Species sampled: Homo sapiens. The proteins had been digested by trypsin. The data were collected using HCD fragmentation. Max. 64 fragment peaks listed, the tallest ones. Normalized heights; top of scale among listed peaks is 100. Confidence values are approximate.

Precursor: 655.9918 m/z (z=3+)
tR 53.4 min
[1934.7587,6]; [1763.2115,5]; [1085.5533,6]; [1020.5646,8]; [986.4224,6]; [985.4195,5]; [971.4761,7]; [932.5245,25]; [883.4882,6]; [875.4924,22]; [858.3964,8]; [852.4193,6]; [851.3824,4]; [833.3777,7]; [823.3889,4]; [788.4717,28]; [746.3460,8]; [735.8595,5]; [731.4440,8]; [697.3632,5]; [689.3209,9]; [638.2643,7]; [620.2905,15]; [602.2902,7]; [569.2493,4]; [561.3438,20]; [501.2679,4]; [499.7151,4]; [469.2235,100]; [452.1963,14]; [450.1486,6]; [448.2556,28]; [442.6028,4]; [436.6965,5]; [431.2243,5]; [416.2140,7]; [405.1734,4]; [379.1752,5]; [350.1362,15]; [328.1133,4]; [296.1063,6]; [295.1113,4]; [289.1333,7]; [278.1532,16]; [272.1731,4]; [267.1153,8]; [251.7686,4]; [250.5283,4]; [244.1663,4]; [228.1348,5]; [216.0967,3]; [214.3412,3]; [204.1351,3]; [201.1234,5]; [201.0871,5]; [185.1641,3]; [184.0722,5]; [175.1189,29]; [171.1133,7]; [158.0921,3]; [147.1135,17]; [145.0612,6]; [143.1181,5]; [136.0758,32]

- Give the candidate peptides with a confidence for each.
  KSSGAGGGSGSGGSGSGGLIGLMK
Estimated confidence: confident
Alternatives: -

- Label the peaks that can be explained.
  y1 = 147.1135, int(SGA) = 216.0967, int(GGL) = 228.1348, y2 = 278.1532, b5 = 431.2243, b12-H2O^2 = 436.6965, y4 = 448.2556, y5 = 561.3438, b8 = 602.2902, b18-NH3^2 = 638.2643, b9 = 689.3209, y7 = 731.4440, b10 = 746.3460, y8 = 788.4717, b11 = 833.3777, y9 = 875.4924, y10 = 932.5245

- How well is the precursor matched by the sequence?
  Using the theoretical m/z of 655.9935, one obtains an error of -2.5 ppm.

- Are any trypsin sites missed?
  1, on the C-terminal side of K1.